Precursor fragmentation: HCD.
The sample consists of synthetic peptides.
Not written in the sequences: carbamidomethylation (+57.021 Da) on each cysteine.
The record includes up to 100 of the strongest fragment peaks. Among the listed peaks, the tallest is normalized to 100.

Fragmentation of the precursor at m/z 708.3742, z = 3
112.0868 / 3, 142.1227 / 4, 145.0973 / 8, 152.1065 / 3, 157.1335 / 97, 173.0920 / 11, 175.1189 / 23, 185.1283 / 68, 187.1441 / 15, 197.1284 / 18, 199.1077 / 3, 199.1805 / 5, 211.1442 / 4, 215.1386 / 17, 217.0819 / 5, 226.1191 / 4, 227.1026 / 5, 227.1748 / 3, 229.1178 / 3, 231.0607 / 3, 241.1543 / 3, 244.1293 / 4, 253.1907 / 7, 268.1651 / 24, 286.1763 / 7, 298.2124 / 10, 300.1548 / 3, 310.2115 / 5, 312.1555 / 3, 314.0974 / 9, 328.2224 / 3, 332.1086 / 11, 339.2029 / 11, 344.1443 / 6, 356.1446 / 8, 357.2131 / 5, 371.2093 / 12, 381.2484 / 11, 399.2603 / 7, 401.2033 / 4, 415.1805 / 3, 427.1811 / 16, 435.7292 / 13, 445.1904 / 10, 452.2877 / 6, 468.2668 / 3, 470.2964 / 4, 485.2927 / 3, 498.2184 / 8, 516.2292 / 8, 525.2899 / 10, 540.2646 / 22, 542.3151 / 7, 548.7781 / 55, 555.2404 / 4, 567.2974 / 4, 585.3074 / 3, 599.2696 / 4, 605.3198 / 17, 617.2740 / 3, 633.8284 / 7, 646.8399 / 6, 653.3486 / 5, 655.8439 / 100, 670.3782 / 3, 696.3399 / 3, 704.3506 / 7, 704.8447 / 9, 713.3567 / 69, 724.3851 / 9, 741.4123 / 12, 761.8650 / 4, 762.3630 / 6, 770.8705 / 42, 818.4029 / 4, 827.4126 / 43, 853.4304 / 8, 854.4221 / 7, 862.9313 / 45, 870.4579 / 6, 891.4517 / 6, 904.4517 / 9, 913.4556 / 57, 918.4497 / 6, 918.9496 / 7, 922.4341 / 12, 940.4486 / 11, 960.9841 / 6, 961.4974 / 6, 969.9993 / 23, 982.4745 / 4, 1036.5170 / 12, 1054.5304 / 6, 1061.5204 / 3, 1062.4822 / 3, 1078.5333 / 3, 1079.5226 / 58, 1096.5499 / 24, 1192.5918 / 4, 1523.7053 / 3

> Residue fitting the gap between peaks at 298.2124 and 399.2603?
Gap 101.0479: threonine (T), residue mass 101.0477.

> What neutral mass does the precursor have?
From (m/z − 1.00728) × 3 we get 2122.101 Da.

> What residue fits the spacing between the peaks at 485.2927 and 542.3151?
The gap amounts to 57.0224; the matching residue is glycine (G) at residue mass 57.0215.

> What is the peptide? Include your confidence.
ALLTALDDTLPEEAQGPGRR (prob. 0.99)

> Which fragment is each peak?
- 112.0868: imm R-NH3
- 145.0973: internal TA-CO
- 157.1335: a2
- 173.0920: internal TA
- 175.1189: y1
- 185.1283: b2
- 187.1441: internal LT-CO
- 197.1284: internal LT-H2O
- 199.1077: internal PE-CO
- 199.1805: internal LL-CO
- 211.1442: internal LP
- 215.1386: internal LT
- 217.0819: internal DT
- 227.1026: internal PE
- 227.1748: internal LL
- 229.1178: internal LD
- 231.0607: internal DD
- 268.1651: internal LTA-H2O
- 286.1763: internal LTA
- 298.2124: b3
- 300.1548: internal ALD
- 310.2115: internal LLT-H2O
- 314.0974: internal DDT-H2O
- 328.2224: internal LLT
- 332.1086: internal DDT
- 344.1443: internal LDD
- 356.1446: internal PEE
- 371.2093: y7++
- 381.2484: b4-H2O
- 399.2603: b4
- 401.2033: internal TALD
- 415.1805: internal ALDD
- 427.1811: internal PEEA
- 435.7292: y8++
- 445.1904: internal LDDT
- 452.2877: b5-H2O
- 468.2668: y4-NH3
- 470.2964: b5
- 485.2927: y4
- 525.2899: y5-NH3
- 540.2646: y10-NH3++
- 542.3151: y5
- 548.7781: y10++
- 555.2404: internal PEEAQ
- 605.3198: y11++
- 646.8399: y12-H2O++
- 653.3486: y6-NH3
- 655.8439: y12++
- 670.3782: y6
- 704.3506: y13-H2O++
- 704.8447: y13-NH3++
- 713.3567: y13++
- 724.3851: y7-NH3
- 741.4123: y7
- 761.8650: y14-H2O++
- 762.3630: y14-NH3++
- 770.8705: y14++
- 818.4029: y15-H2O++
- 827.4126: y15++
- 853.4304: y8-NH3
- 854.4221: y16-NH3++
- 862.9313: y16++
- 870.4579: y8
- 904.4517: y17-H2O++
- 913.4556: y17++
- 960.9841: y18-H2O++
- 969.9993: y18++
- 982.4745: y9-NH3
- 1078.5333: y10-H2O
- 1079.5226: y10-NH3
- 1096.5499: y10
- 1523.7053: y14-NH3